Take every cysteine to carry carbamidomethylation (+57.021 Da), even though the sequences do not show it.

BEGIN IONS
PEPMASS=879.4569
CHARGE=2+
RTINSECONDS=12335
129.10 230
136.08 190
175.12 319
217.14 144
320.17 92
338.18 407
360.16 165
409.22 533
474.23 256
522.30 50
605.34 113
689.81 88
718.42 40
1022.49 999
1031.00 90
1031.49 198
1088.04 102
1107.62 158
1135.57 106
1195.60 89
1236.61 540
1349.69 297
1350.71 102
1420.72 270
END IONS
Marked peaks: 175.12 is y1 +R, 1022.49 is y8, 1135.57 is y9 +I, 1236.61 is y10 +T, 1349.69 is y11 +I, 1420.72 is y12 +A, 338.18 is b3 +SIH, 409.22 is b4 +A, 522.30 is b5 +I, 320.17 is b3-H2O, 605.34 is b6-H2O, 718.42 is b7-H2O
Match: SIHAITIPCFAQMLR
Match confidence: fairly confident, 90%
Intensity explained: 68%
Cleavages seen: 6 of 14
Source protein: DUF1993 domain-containing protein (PP_5531, A0A140FW85)
Protein positions: 2-16
Species: Pseudomonas putida
Observed mass: 1756.899 Da
Stretches of unproven order: S1-H3, P8-L14

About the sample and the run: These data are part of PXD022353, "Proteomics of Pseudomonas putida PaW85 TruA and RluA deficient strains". The biological material was derived from Pseudomonas putida KT2440. Sample conditions: strain: PaW85 (KT2440 isogenic); material: whole cells; genotype: rluA deletion; medium: M9 glucose + casamino acids; time: mid-log phase. Proteins were subjected to digestion with trypsin. MS/MS acquired on LTQ Orbitrap XL.